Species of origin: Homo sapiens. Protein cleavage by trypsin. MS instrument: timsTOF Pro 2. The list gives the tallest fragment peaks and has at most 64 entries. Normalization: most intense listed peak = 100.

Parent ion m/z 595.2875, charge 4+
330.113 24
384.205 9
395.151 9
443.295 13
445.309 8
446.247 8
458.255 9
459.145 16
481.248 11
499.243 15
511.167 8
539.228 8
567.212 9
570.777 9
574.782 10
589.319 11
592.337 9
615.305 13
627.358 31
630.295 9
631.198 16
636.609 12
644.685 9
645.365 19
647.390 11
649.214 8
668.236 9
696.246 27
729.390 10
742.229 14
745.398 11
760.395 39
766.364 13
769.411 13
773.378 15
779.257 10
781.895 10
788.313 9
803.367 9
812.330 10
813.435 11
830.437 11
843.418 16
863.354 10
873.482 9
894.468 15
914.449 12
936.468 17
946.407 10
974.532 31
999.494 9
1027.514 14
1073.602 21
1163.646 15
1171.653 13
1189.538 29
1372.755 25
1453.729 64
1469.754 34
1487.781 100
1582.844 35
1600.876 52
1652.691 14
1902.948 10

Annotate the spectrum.
443.295 y4 | 645.365 y5 +W(+15.99) | 760.395 y6 +D | 873.482 y7 +L | 974.532 y8 +T | 1073.602 y9 +V | 1372.755 y12 +GNK | 458.255 y12(3+) | 1487.781 y13 +D | 1600.876 y14 +I | 649.214 b6 | 592.337 y10-H2O(2+) | 1469.754 y13-H2O | 1582.844 y14-H2O | 330.113 b3-H2O | 631.198 b6-H2O

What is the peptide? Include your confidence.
{"EAM(+15.99)EDGEIDGNKVTLDW(+15.99)AKPK": "probable, 90%"}